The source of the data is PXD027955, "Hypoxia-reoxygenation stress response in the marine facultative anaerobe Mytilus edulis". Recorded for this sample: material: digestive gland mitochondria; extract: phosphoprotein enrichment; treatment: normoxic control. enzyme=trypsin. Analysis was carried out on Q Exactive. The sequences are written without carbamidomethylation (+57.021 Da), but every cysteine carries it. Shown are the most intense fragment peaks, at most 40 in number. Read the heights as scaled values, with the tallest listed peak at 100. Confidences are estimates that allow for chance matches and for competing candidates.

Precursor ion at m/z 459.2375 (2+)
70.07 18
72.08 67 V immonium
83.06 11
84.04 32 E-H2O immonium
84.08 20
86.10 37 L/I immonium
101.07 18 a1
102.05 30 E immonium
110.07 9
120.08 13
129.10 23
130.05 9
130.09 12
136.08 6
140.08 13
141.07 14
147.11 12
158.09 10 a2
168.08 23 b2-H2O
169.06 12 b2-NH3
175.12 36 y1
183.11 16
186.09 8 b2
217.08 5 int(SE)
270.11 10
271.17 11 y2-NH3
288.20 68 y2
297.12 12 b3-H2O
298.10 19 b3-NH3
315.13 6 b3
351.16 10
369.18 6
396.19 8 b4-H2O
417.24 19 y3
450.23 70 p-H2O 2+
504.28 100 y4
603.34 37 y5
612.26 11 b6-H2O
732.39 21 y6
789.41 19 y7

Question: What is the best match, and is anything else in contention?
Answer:
* QGEVSEIR, high, 99%

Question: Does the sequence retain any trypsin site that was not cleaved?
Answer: None present.

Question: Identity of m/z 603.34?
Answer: m/z 603.34 = y5; the last 5 residues (VSEIR), charge 1+.

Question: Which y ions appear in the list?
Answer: y1, y2, y3, y4, y5, y6 and y7.